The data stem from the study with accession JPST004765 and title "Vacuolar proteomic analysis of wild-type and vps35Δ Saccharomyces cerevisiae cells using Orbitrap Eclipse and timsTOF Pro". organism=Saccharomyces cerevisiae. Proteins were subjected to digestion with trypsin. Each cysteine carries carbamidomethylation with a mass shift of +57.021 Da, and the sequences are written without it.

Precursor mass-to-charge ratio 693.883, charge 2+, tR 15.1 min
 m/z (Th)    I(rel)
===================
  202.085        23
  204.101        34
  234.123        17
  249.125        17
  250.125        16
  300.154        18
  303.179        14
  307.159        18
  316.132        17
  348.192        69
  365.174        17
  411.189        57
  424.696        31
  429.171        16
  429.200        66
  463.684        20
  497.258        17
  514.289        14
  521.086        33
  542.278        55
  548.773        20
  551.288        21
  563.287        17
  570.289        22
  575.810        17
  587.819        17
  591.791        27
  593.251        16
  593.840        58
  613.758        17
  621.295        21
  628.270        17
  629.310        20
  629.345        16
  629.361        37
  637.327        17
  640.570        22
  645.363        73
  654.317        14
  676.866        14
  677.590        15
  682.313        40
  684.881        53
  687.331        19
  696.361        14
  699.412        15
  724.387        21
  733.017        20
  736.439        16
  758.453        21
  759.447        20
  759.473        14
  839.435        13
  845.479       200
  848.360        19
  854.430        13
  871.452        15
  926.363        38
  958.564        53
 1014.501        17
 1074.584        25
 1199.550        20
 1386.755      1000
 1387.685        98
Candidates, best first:
1. EALDLSIENVRK, probability 99%
PTMs: none | Intensity explained: 62% | Bond coverage: 7 of 11 | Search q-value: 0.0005 | Precursor neutral mass: 1385.751 Da | Order not shown by the fragments: L3-D4, N9-K12
Peak annotations: parent+ at 1386.755 | y7+ at 845.479 | y5+ at 645.363 | b4+ at 429.200 | y10++ at 593.840 | b4-H2O+ at 411.189 | b5+ at 542.278 | y8+ at 958.564 | parent-H2O++ at 684.881 | y11++ at 629.361 | b7-H2O+ at 724.387 | y6+ at 758.453 | b6+ at 629.310 | internal ALD at 300.154 | b8+ at 871.452 | a5+ at 514.289